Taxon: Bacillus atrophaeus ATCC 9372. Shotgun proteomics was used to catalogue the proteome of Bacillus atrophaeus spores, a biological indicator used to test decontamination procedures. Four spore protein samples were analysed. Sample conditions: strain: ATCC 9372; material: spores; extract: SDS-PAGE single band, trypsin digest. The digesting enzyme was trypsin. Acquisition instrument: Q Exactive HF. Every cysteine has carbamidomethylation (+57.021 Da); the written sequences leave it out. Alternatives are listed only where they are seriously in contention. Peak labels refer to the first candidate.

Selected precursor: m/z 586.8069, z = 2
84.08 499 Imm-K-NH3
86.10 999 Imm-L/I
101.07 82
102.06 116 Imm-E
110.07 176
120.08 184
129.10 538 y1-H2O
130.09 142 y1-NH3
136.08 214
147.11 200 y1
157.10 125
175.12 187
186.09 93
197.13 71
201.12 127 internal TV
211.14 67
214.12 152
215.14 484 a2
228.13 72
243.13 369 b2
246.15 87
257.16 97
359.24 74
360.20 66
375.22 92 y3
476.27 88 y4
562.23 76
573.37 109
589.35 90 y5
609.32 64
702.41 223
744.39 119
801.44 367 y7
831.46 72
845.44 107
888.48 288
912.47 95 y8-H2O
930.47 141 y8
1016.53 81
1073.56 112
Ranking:
- LEEPDLTVEK 99%
Elemental formula: C51H85N11O20
Precursor error: +1.7 ppm
Explained intensity: 59%
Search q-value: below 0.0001
Residues whose order the peaks leave open: L1-E2, P4-D5, V8-E9